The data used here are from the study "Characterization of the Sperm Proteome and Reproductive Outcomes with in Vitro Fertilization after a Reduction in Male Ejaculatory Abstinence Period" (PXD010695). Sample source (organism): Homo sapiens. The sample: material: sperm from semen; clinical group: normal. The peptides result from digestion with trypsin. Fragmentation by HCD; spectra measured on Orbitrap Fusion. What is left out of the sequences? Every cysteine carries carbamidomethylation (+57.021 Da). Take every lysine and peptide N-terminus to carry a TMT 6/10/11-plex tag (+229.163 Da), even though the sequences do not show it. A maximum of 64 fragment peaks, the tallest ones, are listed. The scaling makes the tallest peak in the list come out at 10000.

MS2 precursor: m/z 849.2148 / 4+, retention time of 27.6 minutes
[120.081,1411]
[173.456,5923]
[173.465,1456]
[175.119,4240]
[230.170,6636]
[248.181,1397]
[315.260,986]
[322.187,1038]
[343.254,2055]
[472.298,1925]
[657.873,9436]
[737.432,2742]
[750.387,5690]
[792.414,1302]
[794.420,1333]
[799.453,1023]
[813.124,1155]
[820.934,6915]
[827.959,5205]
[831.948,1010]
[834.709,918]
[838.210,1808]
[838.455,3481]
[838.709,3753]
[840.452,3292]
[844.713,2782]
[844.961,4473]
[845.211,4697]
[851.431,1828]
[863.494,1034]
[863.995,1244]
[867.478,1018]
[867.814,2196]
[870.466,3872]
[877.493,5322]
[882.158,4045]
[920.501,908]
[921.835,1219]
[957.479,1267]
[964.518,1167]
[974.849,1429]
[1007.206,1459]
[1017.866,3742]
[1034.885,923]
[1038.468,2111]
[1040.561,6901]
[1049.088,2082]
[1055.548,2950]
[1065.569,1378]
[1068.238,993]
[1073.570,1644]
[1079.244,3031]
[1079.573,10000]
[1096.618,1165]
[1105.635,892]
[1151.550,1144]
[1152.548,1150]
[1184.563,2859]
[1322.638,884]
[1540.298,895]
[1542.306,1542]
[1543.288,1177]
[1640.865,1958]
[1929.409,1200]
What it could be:
#1 IEYDTFGELKVPNDKYYGAQTVR, 99%
Modifications: only the fixed ones
Elemental formula: C147[13C]12H244N33[15N]3O45
Calculated mass: 3392.8225 Da
Explained intensity: 64%
Bond coverage: 17 of 22
Source protein: Fumarate hydratase, mitochondrial (FH, P07954)
Order not shown by the fragments: G7-E8, P12-D14, G18-A19, T21-V22
What each peak is: F immonium at 120.081, y1 at 175.119, intact tag at 230.170, a1 at 315.260, b1 at 343.254, b2 at 472.298, y9^2 at 657.873, y15^3 at 737.432, b4 at 750.387, y7 at 794.420, y17^3 at 799.453, b15^3 at 813.124, y12^2 at 820.934, b10^2 at 827.959, prec-18^4 at 844.713, prec-17^4 at 844.961, prec-17^4 M+1 at 845.211, b5 at 851.431, b16^3 at 867.478, b16^3 M+1 at 867.814, y13^2 at 870.466, b11^2 at 877.493, y19^3 at 882.158, y20^3 at 920.501, b17^3 at 921.835, y8 at 957.479, b19^3 at 964.518, y21^3 at 974.849, b20^3 at 1007.206, y22^3 at 1017.866, b14^2 at 1040.561, y14^2 at 1049.088, y15^2 at 1105.635, b8 at 1184.563, y12 at 1640.865